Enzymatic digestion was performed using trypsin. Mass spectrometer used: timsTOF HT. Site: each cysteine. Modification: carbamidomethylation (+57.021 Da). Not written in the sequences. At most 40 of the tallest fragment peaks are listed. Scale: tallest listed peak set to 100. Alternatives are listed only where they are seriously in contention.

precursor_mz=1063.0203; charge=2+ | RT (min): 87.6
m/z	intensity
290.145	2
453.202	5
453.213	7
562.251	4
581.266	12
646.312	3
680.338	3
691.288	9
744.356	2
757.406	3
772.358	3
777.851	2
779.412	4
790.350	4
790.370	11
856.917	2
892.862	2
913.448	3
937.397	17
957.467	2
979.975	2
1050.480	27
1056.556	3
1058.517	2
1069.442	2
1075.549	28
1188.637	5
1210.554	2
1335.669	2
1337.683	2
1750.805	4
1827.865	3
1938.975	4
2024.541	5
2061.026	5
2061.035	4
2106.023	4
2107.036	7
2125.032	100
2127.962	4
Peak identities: 290.145 = y2 +DR | 453.213 = y3 +Y | 581.266 = y4 +Q | 680.338 = y5 +V | 779.412 = y6 +V | 1075.549 = y9 +PAQ | 1188.637 = y10 +I | 1335.669 = y11 +M(+15.99) | 913.448 = y15^2+ | 1938.975 = y16 +L | 562.251 = b5 | 691.288 = b6 +E | 790.370 = b7 +V | 937.397 = b8 +M(+15.99) | 1050.480 = b9 +I | 1058.517 = y9-17 | 772.358 = b7-18 | 2125.032 = precursor
Assignment: DALDFEVM(+15.99)IPAQVVQYDR
Estimated confidence: 99%
Calculated mass: 2124.0198 Da | Precursor error: +3.0 ppm | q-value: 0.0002 | Source protein: Baseplate (A0A6M4B767) | Location: 28-45